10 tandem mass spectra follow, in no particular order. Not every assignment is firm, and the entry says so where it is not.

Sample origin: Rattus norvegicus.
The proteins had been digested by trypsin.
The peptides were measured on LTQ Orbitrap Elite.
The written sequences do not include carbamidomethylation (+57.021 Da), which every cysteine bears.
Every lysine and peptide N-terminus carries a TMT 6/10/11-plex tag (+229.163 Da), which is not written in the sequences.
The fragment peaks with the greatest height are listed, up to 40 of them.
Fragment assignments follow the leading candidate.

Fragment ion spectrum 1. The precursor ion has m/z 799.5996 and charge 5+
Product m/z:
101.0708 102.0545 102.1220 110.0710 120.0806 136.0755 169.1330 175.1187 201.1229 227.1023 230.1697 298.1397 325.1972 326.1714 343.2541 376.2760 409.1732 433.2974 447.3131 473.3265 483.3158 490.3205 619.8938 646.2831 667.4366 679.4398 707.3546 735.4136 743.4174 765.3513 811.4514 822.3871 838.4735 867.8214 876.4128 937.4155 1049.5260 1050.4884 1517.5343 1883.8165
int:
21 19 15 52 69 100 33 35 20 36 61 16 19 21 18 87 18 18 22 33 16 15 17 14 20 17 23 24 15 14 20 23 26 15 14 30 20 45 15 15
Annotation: y1 +R = 175.12, y6 = 707.35, y8 +DD = 937.42, y9 +L = 1050.49, b1 +L = 343.25, b6 = 822.39, b3-H3PO4 = 483.32, b7-H3PO4 = 811.45, immonium E = 102.05, tag ion = 230.17
Candidates, best first: {"LAS[Phospho]PSGSTSSGLEVVAPEVTSAPVSGPGILDDSATICR": "about even"}

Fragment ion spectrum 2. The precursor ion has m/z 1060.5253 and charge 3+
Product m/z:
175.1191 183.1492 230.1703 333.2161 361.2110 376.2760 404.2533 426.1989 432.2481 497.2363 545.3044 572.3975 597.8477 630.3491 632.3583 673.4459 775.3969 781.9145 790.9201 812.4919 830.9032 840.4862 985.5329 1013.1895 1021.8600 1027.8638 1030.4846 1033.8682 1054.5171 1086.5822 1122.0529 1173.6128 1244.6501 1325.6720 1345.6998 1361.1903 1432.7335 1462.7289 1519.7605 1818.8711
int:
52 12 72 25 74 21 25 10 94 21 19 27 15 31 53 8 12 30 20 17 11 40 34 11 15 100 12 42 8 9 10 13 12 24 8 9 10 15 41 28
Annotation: y1 +R = 175.12, y4 +QIE = 545.30, y6 +TE = 775.40, y8 +PI = 985.53, y9 +T = 1086.58, y10 +S = 1173.61, y11 +A = 1244.65, y12 +T = 1345.70, y13 +S = 1432.73, y14 +S = 1519.76, y17 +PSD = 1818.87, b1 +M = 361.21, b2 +A = 432.25, b4 +PT = 630.35, b6 +PI = 840.49, b9++ +PTR = 597.85, b13++ = 830.90, y25-H3PO4++ = 1325.67, y26-H3PO4++ = 1361.19, b10-H3PO4++ = 632.36, b13-H3PO4++ = 781.91, a1 = 333.22, a2 = 404.25, a6 = 812.49, parent-H3PO4+++ = 1027.86, parent-H2O+++ = 1054.52, tag ion = 230.17
Candidates, best first: {"MAPTPIPTRS[Phospho]PSDSSTASTPITEQIER": "almost certain"}
Residues the ladder does not order: P3-T4, P5-I6, P7-R9, P11-D13, P20-I21, T22-E23, Q24-E26

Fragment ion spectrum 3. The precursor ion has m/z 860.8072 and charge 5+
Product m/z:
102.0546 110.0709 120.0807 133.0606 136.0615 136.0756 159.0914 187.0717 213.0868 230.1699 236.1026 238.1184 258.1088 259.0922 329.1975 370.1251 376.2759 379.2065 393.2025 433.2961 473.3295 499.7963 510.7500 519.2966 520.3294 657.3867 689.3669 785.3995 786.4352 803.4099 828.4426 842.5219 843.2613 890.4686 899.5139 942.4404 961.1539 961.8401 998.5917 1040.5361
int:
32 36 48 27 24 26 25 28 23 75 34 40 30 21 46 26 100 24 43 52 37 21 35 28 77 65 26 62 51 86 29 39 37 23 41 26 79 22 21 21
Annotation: y1 +K = 376.28, y2 +G = 433.30, y3 +S = 520.33, y4 +H = 657.39, y4++ = 329.20, y5 +E = 786.44, y6 +L = 899.51, y7 +V = 998.59, y7++ = 499.80, b3 +TTS = 519.30, b5-H3PO4 = 689.37, b6-H3PO4 = 803.41, int(DA) = 187.07, int(PD) = 213.09, int(ADA) = 258.11, immonium E = 102.05, immonium H = 110.07, immonium F = 120.08, immonium Y = 136.08, immonium W = 159.09, tag ion = 230.17
Candidates, best first: {"TTSTS[Phospho]NPSS[Phospho]PAPDWYKDFVTDADAEVLEHSGK": "about even", "TTST[Phospho]SNPSS[Phospho]PAPDWYKDFVTDADAEVLEHSGK": "less likely", "TTSTS[Phospho]NPS[Phospho]SPAPDWYKDFVTDADAEVLEHSGK": "less likely"}
The doubt is over which residue is modified.

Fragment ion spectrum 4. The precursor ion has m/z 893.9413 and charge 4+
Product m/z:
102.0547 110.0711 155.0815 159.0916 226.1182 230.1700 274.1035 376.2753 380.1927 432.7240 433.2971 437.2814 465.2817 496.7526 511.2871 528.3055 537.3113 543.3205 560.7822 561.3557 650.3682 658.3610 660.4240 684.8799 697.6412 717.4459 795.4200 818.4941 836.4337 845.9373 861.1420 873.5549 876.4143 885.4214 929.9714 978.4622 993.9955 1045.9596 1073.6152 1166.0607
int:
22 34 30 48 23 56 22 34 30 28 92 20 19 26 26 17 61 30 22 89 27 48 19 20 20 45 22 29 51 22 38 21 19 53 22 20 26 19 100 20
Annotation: y1 +K = 376.28, y2 +G = 433.30, y3 +Q = 561.36, y4 +V = 660.42, y5 +G = 717.45, y6 +T = 818.49, y9 +PGT = 1073.62, y9++ = 537.31, b4 = 873.55, b4++ = 437.28, b6++ +PD = 543.32, b8++ +VD = 650.37, b12++ = 885.42, b13++ +W = 978.46, y9-H2O++ = 528.31, b9-H3PO4++ = 684.88, b12-H3PO4++ = 836.43, b12-H2O++ = 876.41, b14-H3PO4++ = 994.00, b18-H3PO4++ = 1166.06, int(PG) = 155.08, int(APG) = 226.12, int(SEG) = 274.10, immonium E = 102.05, immonium W = 159.09, tag ion = 230.17
Candidates, best first: {"GTQKPDVDS[Phospho]SSEWESEGAAPGTTGVQGK": "more likely than not", "GTQKPDVDSS[Phospho]SEWESEGAAPGTTGVQGK": "less likely", "GTQKPDVDSSS[Phospho]EWESEGAAPGTTGVQGK": "less likely"}
The doubt is over which residue is modified.

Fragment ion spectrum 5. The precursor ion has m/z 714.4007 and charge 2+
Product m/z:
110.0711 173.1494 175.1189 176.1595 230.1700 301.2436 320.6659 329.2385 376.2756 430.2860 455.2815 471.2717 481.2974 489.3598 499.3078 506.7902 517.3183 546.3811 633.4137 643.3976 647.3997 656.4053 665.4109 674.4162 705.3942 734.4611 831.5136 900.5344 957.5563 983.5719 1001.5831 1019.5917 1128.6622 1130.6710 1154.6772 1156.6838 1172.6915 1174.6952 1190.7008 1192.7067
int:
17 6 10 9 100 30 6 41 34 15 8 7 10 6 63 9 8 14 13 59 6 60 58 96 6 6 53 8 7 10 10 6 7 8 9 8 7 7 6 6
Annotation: y1 +K = 376.28, y2 +L = 489.36, y3 +G = 546.38, y4 +S = 633.41, y5 +T = 734.46, y6 +P = 831.51, b1 +V = 329.24, b2 +T = 430.29, y7-H3PO4 = 900.53, y8-H3PO4 = 1001.58, b3-H3PO4 = 499.31, a1 = 301.24, parent-H3PO4++ = 665.41, parent-H2O++ = 705.39, tag ion = 230.17
Candidates, best first: {"VTS[Phospho]PTSGLK": "almost certain"}
Residues the ladder does not order: none

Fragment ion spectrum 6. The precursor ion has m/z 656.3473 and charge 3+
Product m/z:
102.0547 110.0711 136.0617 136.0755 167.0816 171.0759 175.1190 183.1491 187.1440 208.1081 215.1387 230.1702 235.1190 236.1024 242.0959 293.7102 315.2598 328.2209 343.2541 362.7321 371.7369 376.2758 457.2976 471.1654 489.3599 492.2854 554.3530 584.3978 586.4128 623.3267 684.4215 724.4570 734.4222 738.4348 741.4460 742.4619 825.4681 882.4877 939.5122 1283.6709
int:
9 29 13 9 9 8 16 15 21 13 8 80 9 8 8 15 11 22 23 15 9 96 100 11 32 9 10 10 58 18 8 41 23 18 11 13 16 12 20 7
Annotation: y1 +K = 376.28, y2 +I = 489.36, y3 +P = 586.41, y3++ = 293.71, b1 +I = 343.25, b2 +N = 457.30, b3 +P = 554.35, b5 +PS = 738.43, b6 +S = 825.47, b7 +G = 882.49, b8 +G = 939.51, y4-H3PO4++ = 328.22, y5-H3PO4 = 742.46, y5-H3PO4++ = 371.74, a1 = 315.26, tag ion = 230.17
Candidates, best first: {"INPPSSGGTSSS[Phospho]PIK": "highly likely"}
Residues the ladder does not order: P4-S5, T9-S12

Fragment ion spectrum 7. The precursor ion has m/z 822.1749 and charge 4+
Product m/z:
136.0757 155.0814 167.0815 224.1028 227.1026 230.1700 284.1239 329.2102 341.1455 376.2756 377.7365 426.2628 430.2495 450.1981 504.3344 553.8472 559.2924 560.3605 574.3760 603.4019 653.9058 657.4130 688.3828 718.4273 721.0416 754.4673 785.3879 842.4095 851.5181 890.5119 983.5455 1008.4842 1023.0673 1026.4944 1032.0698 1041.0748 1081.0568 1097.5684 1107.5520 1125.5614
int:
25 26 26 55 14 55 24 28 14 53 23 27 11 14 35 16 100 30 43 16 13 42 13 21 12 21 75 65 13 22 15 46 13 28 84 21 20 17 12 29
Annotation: y1 +K = 376.28, y3 +PT = 574.38, y18++ = 1081.06, y18+++ = 721.04, b2 +EA = 430.25, b3 +E = 559.29, b5 +PE = 785.39, b6 +G = 842.41, b8 +PS = 1026.49, b9 +V = 1125.56, y8-H3PO4++ = 553.85, y10-H3PO4++ = 653.91, y11-H3PO4++ = 718.43, y15-H3PO4++ = 890.51, y17-H3PO4++ = 983.55, y18-H3PO4++ = 1032.07, b8-H2O = 1008.48, b9-H2O = 1107.55, a9 = 1097.57, int(GP) = 155.08, int(EP) = 227.10, int(PEG) = 284.12, int(PGEG) = 341.15, tag ion = 230.17
Candidates, best first: {"EAEPEGPSVPGEGSTVESLPRPLS[Phospho]PTK": "almost certain"}
Residues the ladder does not order: E1-A2, P4-E5, P7-S8, P10-S24, P25-T26

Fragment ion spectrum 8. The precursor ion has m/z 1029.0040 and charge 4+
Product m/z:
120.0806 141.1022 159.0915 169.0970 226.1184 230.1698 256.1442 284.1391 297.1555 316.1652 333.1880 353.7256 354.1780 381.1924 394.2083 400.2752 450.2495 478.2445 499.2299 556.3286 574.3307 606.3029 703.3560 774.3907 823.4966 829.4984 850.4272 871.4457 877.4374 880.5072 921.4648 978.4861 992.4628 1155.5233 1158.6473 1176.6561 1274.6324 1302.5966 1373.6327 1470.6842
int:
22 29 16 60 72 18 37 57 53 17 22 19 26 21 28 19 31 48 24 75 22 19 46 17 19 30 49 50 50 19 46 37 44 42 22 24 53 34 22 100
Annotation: y3 +ASR = 333.19, y5 +QI = 574.33, y8 +SSE = 877.44, y9 +D = 992.46, y10 +Y = 1155.52, y11 +F = 1302.60, y12 +A = 1373.63, y13 +P = 1470.68, b2 +GI = 400.28, b6 = 850.43, b7 +A = 921.46, b8 +G = 978.49, b11 +PAQ = 1274.63, y3-NH3 = 316.17, b4-H3PO4 = 556.33, b8-H3PO4 = 880.51, b11-H3PO4 = 1176.66, int(PA-CO) = 141.10, int(PA) = 169.10, int(QP) = 226.12, int(PW-CO) = 256.14, int(PW) = 284.14, int(PAQ) = 297.16, int(GPAQ) = 354.18, int(PPW) = 381.19, int(PAQP) = 394.21, int(PPPW) = 478.24, int(PWSQ) = 499.23, int(PPWPQ) = 606.30, int(PPPWPQ) = 703.36, immonium F = 120.08, immonium W = 159.09, tag ion = 230.17
Candidates, best first: {"GISS[Phospho]PVAGPAQPPPWPQPAPWSQPAFYDSSEQIASR": "more likely than not", "GIS[Phospho]SPVAGPAQPPPWPQPAPWSQPAFYDSSEQIASR": "less likely"}
The doubt is over which residue is modified.

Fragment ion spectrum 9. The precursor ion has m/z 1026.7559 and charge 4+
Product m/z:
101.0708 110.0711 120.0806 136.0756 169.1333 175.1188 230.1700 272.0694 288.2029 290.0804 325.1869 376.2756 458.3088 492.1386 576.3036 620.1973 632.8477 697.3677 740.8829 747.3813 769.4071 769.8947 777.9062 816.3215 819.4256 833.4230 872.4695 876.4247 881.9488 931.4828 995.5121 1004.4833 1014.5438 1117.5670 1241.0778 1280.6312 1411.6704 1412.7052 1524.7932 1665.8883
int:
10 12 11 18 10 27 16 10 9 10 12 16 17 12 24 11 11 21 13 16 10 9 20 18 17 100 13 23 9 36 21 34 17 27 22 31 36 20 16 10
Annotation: y1 +R = 175.12, y2 +I = 288.20, y4 +GL = 458.31, y6 +CE = 747.38, y7 +E = 876.42, y8 +Q = 1004.48, y9 +I = 1117.57, y10 +Y = 1280.63, y11 +M = 1411.67, b6 = 872.47, b8 +AA = 1014.54, b9++ +H = 576.30, b10++ +L = 632.85, b11++ +E = 697.37, b12++ +S = 740.88, b14++ +GQ = 833.42, b15++ +P = 881.95, b16++ +V = 931.48, b17++ +Q = 995.51, b21++ = 1241.08, int(CE-H2O) = 272.07, int(CE) = 290.08, int(QPV) = 325.19, int(CESD) = 492.14, immonium Q = 101.07, immonium H = 110.07, immonium Y = 136.08, tag ion = 230.17
Candidates, best first: {"NTLQADAAHLESGQPVQCESDVIMYIQECEGLIR": "highly likely"}
Residues the ladder does not order: N1-D6, G13-Q14, C18-D21, V22-I23, C29-E30, G31-L32

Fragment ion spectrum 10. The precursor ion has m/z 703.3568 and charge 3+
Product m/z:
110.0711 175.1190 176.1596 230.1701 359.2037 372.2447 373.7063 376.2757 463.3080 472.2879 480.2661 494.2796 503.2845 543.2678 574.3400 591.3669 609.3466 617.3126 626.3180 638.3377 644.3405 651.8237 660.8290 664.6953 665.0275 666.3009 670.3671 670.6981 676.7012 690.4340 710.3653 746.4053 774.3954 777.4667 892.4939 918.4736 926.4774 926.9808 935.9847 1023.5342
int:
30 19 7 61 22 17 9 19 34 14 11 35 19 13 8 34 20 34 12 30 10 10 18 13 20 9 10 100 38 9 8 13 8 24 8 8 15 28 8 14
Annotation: y1 +K = 376.28, y2 +S = 463.31, y3 +Q = 591.37, y4 +V = 690.43, y5 +S = 777.47, y6 +D = 892.49, y7 +M = 1023.53, b5++ = 543.27, b7++ +MD = 666.30, y3-NH3 = 574.34, b3-H3PO4++ = 372.24, b5-H3PO4++ = 494.28, b7-H3PO4++ = 617.31, b8-H3PO4++ = 660.83, b9-H3PO4++ = 710.37, b10-H3PO4++ = 774.40, parent-H3PO4+++ = 670.70, tag ion = 230.17
Candidates, best first: {"S[Phospho]KSEDMDSVQSK": "about even", "SKS[Phospho]EDMDSVQSK": "less likely"}
The doubt is over which residue is modified.